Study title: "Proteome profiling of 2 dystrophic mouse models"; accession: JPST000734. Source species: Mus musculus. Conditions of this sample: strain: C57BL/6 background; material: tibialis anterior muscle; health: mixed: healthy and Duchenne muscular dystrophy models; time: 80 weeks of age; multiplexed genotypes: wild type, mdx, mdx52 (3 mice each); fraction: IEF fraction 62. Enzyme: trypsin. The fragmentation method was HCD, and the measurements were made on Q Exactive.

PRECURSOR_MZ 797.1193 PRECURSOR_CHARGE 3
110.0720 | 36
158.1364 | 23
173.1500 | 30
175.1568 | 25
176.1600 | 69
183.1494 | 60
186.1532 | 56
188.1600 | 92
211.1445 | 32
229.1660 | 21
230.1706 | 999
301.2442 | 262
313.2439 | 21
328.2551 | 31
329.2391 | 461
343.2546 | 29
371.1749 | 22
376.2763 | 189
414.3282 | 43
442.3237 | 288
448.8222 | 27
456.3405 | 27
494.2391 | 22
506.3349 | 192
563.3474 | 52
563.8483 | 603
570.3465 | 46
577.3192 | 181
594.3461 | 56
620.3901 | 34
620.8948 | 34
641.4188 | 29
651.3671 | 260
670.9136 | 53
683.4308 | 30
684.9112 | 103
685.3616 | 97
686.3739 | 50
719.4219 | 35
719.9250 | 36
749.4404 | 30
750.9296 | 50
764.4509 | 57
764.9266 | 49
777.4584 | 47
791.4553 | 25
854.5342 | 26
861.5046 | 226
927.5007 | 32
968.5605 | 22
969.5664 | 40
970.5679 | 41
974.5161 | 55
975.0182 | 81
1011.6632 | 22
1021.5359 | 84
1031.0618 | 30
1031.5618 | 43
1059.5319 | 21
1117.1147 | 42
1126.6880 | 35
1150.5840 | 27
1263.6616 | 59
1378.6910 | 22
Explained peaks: y1 +K[+229.1629] = 376.28; y2 +W[+31.9898] = 594.35; y3 +G = 651.37; y4 +L = 764.45; y5 +P = 861.50; y6 +C[+57.0215] = 1021.54; y7 +E = 1150.58; y8 +I = 1263.66; y9 +D = 1378.69; y12(2+) +PK[+229.1629]D = 974.52; y13(2+) +L = 1031.06; b1 +[+229.1629]-V = 329.24; b2 +L = 442.32; b4(2+) +PK[+229.1629] = 448.82; b5 +D = 1011.66; b5(2+) = 506.33; b6 +D = 1126.69; b6(2+) = 563.85; b7(2+) +I = 620.39; b8(2+) +E = 684.91; b9(2+) +C[+57.0215] = 764.93; y2-NH3 = 577.32; a1 = 301.24; a2 = 414.33; int(LP-CO) = 183.15; int(LP) = 211.14; int(C[+57.0215]PL) = 371.17; int(PK[+229.1629]D) = 570.35; int(LPK[+229.1629]D) = 683.43; int(PK[+229.1629]DDIE) = 927.50; intact tag = 230.17; b7(2+) M+1 = 620.89; y12(2+) M+1 = 975.02; y13(2+) M+1 = 1031.56
Putative peptide: [+229.1629]-VLPK[+229.1629]DDIEC[+57.0215]PLGW[+31.9898]K[+229.1629]
Match confidence: 90%
Modified residues: a TMT 6/10/11-plex tag on the N-terminus, a TMT 6/10/11-plex tag on K4, carbamidomethylation on C9, dioxidation on W13 and a TMT 6/10/11-plex tag on K14; Calculated monoisotopic mass: 2388.3332 Da; From protein: Dysferlin (Dysf, Q9ESD7); Precursor neutral mass: 2388.336 Da